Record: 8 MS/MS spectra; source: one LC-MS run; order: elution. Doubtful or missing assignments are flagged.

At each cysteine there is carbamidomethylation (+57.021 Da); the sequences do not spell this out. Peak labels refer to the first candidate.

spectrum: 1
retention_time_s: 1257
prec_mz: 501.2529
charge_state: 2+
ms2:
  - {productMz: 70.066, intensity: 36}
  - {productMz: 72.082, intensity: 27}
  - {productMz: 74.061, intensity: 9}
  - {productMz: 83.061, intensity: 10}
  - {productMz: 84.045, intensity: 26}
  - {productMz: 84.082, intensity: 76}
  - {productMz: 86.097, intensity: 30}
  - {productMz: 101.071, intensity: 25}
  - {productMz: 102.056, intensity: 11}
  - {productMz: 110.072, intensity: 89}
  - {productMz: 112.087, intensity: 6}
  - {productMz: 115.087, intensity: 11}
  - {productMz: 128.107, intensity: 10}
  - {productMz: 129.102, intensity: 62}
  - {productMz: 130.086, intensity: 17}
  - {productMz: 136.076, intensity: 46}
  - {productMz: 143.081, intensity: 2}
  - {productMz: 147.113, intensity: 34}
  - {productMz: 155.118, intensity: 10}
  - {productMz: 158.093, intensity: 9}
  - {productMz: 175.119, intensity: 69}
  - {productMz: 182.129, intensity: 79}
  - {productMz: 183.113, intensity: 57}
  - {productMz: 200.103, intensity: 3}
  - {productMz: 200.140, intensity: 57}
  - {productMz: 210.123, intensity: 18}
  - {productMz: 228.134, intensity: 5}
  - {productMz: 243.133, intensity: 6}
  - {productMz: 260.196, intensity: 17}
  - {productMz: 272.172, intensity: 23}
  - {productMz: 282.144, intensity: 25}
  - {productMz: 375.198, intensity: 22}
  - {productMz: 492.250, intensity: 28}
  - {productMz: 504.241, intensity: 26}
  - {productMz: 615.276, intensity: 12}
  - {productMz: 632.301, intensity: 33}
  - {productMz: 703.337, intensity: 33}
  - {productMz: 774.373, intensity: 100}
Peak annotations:
y1: 175.12
y3: 375.20
y4: 504.24
y5: 632.30
y6: 703.34
y7: 774.37
b2: 228.13
y1-17: 158.09
y5-17: 615.28
b2-18: 210.12
b3-17: 282.14
a1: 101.07
a2: 200.14
precursor-18^2+: 492.25
internal AA-28: 115.09
internal AA: 143.08
internal AQ: 200.10
Imm-V: 72.08
Imm-E-18: 84.05
Imm-E: 102.06
Imm-R-17: 112.09
Suggested sequence: QVAAQEAER
Estimated probability: 99%

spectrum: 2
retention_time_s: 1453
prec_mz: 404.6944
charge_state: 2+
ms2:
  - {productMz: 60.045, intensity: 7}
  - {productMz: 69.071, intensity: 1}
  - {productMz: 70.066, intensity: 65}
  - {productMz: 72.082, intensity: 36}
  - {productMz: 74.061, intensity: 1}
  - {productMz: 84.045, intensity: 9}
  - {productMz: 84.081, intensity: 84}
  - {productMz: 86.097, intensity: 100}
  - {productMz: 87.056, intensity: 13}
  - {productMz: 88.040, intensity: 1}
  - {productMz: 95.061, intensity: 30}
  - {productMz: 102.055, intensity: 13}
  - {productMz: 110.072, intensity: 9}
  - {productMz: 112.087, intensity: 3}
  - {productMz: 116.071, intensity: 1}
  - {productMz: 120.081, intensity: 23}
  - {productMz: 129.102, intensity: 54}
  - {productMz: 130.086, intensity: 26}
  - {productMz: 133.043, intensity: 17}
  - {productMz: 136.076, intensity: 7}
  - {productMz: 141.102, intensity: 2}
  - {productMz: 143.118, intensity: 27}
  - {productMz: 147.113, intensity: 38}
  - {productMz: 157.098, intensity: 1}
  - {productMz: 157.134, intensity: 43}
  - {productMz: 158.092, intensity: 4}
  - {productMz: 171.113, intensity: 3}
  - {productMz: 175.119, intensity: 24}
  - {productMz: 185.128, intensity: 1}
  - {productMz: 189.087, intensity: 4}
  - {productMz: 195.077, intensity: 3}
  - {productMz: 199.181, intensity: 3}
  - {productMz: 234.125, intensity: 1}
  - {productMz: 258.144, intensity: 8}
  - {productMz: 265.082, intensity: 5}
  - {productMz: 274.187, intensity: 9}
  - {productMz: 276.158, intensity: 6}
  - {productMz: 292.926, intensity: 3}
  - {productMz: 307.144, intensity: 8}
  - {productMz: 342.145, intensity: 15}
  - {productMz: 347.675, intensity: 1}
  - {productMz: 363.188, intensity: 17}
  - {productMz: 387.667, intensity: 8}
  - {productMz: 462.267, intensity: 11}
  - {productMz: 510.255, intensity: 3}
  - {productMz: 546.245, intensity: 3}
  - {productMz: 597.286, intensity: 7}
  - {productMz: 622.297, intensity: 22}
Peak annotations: no assignments
Suggested sequence: unknown

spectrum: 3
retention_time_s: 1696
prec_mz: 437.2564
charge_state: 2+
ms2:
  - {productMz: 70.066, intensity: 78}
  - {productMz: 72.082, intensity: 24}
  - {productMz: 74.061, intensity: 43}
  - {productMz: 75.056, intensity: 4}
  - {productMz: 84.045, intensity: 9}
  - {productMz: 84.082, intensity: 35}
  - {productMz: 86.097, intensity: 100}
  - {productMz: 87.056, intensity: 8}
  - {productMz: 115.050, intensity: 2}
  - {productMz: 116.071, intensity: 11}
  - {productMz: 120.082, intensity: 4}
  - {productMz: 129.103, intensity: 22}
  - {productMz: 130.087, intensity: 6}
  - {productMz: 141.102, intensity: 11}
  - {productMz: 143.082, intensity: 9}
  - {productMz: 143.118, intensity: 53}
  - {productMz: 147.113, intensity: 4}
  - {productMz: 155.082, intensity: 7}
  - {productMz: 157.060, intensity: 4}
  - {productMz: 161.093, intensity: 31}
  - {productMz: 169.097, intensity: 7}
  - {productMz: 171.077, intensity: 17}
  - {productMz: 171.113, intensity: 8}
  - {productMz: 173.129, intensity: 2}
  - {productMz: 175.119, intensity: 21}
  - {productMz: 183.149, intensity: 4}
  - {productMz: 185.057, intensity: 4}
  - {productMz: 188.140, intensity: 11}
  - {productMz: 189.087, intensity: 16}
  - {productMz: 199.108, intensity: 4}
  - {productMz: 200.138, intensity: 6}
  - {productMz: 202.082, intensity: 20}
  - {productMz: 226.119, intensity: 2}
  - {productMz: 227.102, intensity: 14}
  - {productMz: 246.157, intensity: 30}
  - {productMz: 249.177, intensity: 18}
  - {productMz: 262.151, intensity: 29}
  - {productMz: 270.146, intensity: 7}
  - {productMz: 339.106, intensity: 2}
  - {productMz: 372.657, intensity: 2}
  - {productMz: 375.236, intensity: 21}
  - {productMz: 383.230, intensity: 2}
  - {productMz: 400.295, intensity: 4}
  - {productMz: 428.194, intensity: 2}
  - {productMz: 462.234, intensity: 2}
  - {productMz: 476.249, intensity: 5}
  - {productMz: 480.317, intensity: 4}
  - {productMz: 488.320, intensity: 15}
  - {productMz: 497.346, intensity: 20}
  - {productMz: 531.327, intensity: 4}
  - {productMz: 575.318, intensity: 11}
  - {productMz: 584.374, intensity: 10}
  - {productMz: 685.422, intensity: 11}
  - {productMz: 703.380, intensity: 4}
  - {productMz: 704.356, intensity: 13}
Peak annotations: no assignments
Suggested sequence: unknown

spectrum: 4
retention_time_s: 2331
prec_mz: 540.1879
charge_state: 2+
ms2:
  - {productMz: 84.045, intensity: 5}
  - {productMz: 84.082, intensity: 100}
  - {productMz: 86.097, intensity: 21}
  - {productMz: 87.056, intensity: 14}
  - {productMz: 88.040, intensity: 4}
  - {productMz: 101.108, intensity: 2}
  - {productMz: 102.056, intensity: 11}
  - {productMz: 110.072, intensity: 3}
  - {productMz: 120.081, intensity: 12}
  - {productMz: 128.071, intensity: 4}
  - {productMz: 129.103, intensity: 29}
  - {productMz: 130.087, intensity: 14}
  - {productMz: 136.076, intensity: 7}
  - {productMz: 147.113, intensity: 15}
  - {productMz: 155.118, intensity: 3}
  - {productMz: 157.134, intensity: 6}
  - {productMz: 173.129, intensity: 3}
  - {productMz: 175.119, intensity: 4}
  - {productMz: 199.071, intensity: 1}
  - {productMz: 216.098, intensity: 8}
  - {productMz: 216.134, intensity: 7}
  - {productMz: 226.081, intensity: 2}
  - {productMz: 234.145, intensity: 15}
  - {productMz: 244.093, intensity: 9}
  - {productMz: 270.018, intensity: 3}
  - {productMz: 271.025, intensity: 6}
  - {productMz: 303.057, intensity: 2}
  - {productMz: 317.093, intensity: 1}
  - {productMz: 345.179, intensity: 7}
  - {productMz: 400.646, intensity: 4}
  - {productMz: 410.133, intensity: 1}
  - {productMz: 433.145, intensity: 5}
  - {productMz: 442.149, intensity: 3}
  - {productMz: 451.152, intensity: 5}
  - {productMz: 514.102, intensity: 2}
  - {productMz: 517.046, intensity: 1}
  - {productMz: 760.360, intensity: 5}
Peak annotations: no assignments
Suggested sequence: no reliable match

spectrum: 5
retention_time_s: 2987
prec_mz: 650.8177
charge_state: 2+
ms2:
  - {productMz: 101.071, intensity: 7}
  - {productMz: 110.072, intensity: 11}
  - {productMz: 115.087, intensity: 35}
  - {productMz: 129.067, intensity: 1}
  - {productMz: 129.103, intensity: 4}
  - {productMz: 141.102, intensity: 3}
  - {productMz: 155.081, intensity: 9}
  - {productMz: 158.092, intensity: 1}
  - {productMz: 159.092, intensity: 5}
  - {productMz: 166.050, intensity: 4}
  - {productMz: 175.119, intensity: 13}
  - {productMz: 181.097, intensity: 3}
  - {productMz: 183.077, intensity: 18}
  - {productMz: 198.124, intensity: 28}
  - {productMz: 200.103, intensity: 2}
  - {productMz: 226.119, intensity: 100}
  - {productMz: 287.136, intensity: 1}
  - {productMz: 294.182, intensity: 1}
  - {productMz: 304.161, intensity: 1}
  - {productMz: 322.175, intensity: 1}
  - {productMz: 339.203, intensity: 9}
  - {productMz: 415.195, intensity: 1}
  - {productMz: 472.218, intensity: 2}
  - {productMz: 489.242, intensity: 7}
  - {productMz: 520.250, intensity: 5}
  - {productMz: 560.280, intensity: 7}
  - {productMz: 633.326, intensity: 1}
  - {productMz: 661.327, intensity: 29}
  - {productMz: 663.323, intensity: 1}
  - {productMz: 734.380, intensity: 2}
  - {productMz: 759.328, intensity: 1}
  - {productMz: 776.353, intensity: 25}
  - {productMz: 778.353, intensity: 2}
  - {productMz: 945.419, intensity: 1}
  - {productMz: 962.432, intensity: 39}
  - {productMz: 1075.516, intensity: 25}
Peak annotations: no assignments
Suggested sequence: no peptide assigned

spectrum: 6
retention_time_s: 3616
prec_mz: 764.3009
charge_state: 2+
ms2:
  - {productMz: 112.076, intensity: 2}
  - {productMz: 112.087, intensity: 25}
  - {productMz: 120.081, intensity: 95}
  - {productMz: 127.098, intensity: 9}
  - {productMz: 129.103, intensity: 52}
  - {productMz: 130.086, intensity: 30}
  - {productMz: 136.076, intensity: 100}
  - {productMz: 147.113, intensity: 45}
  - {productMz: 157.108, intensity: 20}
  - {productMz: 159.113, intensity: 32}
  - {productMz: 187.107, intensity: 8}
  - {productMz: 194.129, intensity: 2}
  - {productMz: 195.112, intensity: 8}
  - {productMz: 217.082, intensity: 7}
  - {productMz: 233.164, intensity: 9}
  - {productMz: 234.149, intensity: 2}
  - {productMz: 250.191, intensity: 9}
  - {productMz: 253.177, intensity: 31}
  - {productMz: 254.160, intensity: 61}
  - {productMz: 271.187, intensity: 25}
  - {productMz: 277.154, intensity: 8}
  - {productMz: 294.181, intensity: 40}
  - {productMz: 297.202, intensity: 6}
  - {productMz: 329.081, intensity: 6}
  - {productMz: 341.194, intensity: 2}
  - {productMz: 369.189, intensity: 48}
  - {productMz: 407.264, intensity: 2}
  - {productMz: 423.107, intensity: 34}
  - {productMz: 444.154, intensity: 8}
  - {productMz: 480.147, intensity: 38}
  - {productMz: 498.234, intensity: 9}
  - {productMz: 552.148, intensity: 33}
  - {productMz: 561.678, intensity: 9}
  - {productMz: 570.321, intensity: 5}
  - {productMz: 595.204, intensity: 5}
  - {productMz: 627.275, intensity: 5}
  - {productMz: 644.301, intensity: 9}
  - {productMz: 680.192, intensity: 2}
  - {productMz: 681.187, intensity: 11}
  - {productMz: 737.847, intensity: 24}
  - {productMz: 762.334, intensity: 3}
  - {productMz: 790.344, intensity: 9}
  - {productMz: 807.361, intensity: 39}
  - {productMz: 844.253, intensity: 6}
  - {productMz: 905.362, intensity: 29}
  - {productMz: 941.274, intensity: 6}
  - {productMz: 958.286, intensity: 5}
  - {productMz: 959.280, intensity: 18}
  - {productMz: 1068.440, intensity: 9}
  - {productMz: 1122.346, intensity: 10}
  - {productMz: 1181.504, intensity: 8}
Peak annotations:
y1: 147.11
y8: 1068.44
b2: 217.08
b7: 905.36
y1-18: 129.10
y1-17: 130.09
Imm-R-17: 112.09
Suggested sequence: ESGWRECNSCDK
Estimated probability: 65%
Other possibilities: anything else [35%]

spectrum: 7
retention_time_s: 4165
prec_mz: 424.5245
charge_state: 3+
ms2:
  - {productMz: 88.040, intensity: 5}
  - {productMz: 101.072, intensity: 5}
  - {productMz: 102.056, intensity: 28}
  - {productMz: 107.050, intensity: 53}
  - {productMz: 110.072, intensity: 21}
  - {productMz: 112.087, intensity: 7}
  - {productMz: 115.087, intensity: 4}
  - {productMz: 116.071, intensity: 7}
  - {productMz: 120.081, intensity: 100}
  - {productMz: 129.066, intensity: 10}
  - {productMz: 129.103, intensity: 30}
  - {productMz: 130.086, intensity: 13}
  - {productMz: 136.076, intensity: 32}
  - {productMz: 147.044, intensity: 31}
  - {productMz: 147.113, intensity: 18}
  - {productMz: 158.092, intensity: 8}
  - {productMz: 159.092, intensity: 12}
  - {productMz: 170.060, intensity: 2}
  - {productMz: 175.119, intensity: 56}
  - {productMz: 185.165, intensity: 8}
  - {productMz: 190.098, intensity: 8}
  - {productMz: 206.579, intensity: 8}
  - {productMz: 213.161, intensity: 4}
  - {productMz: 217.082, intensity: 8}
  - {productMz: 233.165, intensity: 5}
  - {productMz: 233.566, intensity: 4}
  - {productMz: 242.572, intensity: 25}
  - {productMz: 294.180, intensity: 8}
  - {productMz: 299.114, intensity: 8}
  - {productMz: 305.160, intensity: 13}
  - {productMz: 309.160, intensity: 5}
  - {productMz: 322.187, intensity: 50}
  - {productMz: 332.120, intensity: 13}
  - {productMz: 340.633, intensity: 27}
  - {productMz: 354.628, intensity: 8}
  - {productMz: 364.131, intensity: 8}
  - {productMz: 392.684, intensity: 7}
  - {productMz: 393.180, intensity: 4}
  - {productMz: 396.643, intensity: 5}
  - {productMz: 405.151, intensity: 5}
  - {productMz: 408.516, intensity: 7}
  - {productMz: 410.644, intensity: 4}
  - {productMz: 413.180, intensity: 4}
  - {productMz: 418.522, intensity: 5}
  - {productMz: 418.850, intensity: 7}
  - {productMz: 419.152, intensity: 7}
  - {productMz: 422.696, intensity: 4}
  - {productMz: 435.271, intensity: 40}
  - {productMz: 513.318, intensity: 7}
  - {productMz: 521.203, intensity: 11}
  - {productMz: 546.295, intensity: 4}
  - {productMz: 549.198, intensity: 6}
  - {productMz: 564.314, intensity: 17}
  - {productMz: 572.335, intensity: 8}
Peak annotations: no assignments
Suggested sequence: unidentified

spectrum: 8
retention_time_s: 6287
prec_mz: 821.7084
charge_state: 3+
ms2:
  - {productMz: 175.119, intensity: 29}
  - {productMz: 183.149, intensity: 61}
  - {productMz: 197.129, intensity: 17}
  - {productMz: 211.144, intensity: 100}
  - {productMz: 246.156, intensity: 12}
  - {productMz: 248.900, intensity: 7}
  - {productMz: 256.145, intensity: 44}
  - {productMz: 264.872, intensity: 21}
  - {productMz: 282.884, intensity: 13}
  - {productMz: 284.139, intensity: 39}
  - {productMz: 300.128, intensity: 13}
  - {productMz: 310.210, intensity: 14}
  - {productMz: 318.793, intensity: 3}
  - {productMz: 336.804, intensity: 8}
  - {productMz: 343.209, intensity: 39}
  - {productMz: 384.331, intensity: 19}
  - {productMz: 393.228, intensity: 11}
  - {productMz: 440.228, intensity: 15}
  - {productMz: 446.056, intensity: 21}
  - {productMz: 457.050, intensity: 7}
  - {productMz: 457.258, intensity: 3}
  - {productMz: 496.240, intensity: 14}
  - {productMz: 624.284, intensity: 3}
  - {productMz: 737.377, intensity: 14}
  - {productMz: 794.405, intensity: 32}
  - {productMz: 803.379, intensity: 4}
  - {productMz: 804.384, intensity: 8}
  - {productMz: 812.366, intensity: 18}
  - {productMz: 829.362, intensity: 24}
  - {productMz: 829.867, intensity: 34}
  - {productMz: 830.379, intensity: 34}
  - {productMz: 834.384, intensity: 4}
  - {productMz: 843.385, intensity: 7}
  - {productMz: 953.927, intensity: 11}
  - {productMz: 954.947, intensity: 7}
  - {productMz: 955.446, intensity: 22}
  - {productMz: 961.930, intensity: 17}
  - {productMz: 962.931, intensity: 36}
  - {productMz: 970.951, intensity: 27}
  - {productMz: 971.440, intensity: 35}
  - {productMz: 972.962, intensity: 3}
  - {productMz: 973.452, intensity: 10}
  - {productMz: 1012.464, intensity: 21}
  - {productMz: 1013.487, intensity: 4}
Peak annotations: no assignments
Suggested sequence: no reliable match

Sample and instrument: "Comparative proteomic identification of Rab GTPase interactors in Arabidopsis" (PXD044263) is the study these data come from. The origin of the sample is Arabidopsis thaliana. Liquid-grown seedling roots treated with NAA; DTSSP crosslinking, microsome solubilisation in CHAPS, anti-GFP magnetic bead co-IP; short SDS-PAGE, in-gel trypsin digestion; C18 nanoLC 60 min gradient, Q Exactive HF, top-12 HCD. Recorded for this sample: strain: Col-0; material: roots; treatment: naphthyl acetic acid; dose: 5 µM; time: 3 days after treatment (17 days growth); medium: 0.3x Murashige and Skoog, 1% sucrose, liquid; extract: anti-GFP co-immunoprecipitation of crosslinked microsomes. Digestion enzyme: trypsin.